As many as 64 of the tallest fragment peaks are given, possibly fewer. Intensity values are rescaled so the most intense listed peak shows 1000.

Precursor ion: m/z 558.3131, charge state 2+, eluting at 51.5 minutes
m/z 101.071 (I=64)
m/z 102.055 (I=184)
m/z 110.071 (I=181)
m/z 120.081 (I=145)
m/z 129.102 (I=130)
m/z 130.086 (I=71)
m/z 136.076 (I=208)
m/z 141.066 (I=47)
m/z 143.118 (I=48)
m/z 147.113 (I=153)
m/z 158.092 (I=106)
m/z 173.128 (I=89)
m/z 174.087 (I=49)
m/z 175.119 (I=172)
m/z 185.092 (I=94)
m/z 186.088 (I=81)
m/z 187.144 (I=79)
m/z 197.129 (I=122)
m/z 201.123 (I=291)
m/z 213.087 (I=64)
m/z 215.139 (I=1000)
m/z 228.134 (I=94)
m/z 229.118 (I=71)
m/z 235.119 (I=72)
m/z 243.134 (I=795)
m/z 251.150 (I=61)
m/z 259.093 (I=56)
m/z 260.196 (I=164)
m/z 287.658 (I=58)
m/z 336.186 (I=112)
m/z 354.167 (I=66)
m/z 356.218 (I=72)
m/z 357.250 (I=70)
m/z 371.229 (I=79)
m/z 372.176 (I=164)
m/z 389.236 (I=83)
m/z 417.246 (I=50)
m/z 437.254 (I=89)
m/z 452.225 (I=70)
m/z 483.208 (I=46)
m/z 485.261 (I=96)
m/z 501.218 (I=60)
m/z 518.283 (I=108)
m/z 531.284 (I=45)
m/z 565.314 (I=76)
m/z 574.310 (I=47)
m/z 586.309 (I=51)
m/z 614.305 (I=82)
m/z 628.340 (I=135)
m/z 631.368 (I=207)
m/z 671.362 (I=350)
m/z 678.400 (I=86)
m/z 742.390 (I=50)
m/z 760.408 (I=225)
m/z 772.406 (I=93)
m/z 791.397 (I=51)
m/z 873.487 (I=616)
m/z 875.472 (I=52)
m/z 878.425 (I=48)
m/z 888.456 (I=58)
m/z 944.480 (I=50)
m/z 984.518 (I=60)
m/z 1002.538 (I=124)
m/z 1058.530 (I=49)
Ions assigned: 147.113 (y1 +K), 260.196 (y2 +L), 389.236 (y3 +E), 518.283 (y4 +E), 631.368 (y5 +L), 760.408 (y6 +E), 873.487 (y7 +L), 437.254 (y7²⁺), 1002.538 (y8 +E), 243.134 (b2 +LE), 356.218 (b3 +L), 485.261 (b4 +E), 129.102 (y1-H2O), 130.086 (y1-NH3), 371.229 (y3-H2O), 742.390 (y6-H2O), 984.518 (y8-H2O), 215.139 (a2), 259.093 (int. EE), 354.167 (int. ELE-H2O), 372.176 (int. ELE), 501.218 (int. ELEE), 102.055 (immonium E)
Putative peptide: LELELEELK (99%)
Theoretical neutral mass: 1114.6122 Da
Matched intensity: 55%
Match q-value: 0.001
Species: Mus musculus
Precursor neutral mass: 1114.612 Da
Residues whose order the peaks leave open: none
Further peaks fit a co-eluting peptide: NSLHLLM[+15.9949]ETLNATTPHYVR/4 at m/z 557.29, with 175.119 (y1), 452.225 (b4), 574.310 (y4), 671.362 (y5), 772.406 (y6)

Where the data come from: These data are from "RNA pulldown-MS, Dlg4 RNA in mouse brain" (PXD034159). This one is from Mus musculus. Protease used: trypsin. Acquisition instrument: Q Exactive HF.